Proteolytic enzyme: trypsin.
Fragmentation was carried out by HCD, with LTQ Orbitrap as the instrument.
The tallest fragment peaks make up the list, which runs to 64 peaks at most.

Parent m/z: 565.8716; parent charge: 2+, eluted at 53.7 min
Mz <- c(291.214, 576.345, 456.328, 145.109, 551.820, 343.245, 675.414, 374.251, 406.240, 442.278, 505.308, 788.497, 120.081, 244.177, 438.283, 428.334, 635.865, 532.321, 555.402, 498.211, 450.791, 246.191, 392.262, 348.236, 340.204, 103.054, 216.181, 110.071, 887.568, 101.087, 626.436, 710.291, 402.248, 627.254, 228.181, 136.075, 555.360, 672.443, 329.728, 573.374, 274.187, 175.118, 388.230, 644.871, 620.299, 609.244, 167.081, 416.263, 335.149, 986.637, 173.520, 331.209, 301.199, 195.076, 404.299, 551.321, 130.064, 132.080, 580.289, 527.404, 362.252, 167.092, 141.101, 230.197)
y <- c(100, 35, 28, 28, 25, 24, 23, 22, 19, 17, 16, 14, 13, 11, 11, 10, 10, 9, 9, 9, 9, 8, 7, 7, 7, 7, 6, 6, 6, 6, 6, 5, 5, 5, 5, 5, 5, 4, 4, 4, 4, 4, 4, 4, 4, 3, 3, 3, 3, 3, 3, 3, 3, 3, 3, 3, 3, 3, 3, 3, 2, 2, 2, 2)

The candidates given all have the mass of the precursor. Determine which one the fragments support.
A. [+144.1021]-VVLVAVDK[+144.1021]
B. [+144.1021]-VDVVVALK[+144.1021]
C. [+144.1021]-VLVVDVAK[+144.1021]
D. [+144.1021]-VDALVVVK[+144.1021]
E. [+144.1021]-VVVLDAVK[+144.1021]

Option A, [+144.1021]-VVLVAVDK[+144.1021]. Count the b and y ions that match: 12 for A, 4 for B, 8 for C, 3 for D and 7 for E.

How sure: 99%
Assignments:
y(1)	291.214
y(4)	576.345
b(3)	456.328
intact tag	145.109
b(2)	343.245
y(5)	675.414
y(2)	406.240
y(3)	505.308
y(6)	788.497
b(1)	244.177
a(3)	428.334
b(4)	555.402
a(1)	216.181
y(7)	887.568
b(5)	626.436
y(1)-NH3	274.187
y(2)-H2O	388.230
a(4)	527.404